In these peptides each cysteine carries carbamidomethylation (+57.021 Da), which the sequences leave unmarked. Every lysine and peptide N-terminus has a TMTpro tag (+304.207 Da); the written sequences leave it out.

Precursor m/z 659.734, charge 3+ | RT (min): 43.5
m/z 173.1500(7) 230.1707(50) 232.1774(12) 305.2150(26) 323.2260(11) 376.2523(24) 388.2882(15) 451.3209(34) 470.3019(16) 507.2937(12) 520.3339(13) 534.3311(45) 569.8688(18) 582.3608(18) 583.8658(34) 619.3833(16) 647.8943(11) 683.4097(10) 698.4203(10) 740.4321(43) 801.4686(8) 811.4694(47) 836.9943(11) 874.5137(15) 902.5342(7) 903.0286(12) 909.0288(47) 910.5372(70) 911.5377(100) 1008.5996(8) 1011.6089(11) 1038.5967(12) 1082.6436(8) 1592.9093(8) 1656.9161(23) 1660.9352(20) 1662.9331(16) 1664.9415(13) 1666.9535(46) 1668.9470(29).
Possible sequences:
* AMKQVAGTMK, probability 0.99
Formula: C68[13C]21H156N16[15N]6O22S2
Bonds covered: 9 of 9
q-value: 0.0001
Organism: Mus musculus
Measured neutral mass: 1976.180 Da
Stretches of unproven order: none
Identified fragments: y1 (451.3209) | y2 (582.3608) | y3 (683.4097) | y4 (740.4321) | y5 (811.4694) | y6 (910.5372) | y7 (1038.5967) | y9^2 (801.4686) | b1 (376.2523) | b2 (507.2937) | b3^2 (470.3019) | b4^2 (534.3311) | b5^2 (583.8658) | b6^2 (619.3833) | b7^2 (647.8943) | b8^2 (698.4203) | cleaved tag (305.2150)

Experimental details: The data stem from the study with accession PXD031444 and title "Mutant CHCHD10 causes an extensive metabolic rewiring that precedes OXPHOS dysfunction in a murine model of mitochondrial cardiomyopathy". The material is from Mus musculus. Recorded for this sample: material: heart. Protease used: trypsin. Run on Orbitrap Fusion Lumos, fragmented with HCD.